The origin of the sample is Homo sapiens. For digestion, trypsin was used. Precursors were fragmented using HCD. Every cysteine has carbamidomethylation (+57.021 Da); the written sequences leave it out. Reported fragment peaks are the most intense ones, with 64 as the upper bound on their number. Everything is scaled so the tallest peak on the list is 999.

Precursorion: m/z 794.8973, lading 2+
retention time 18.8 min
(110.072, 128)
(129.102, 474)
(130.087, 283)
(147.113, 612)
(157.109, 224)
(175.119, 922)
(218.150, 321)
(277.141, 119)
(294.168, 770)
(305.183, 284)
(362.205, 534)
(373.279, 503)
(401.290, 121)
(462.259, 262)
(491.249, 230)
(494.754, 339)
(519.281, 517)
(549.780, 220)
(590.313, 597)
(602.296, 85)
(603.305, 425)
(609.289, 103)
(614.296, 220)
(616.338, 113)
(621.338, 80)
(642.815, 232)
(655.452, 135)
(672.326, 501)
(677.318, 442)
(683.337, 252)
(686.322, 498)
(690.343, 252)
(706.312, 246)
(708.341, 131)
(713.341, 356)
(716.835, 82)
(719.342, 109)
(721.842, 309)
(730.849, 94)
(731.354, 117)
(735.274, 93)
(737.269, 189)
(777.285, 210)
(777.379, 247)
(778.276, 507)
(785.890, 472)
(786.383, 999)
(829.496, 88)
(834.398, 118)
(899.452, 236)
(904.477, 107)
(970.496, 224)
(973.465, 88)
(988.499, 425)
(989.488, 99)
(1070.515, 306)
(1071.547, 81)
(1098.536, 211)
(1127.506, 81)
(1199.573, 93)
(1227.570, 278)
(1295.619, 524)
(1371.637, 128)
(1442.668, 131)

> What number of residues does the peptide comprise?
16 amino acid residues.

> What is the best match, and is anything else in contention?
RHPAGPPGEAQEGSAK
Match probability: 0.99

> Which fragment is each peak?
147.113 y1 +K
218.150 y2 +A
305.183 y3 +S
362.205 y4 +G
491.249 y5 +E
690.343 y7 +AQ
973.465 y10 +PGE
1070.515 y11 +P
1295.619 y14 +PAG
716.835 y15(2+) +H
294.168 b2 +RH
462.259 b4 +PA
519.281 b5 +G
616.338 b6 +P
899.452 b9 +PGE
970.496 b10 +A
1098.536 b11 +Q
549.780 b11(2+)
1227.570 b12 +E
614.296 b12(2+)
642.815 b13(2+) +G
1371.637 b14 +S
686.322 b14(2+)
1442.668 b15 +A
721.842 b15(2+)
129.102 y1-H2O
130.087 y1-NH3
672.326 y7-H2O
708.341 y15-NH3(2+)
277.141 b2-NH3
677.318 b14-H2O(2+)
713.341 b15-NH3(2+)
785.890 precursor-H2O(2+)
786.383 precursor-NH3(2+)
110.072 immonium H

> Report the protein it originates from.
LLGL scribble cell polarity complex component 2 (LLGL2, Q6P1M3), residues 667 to 682.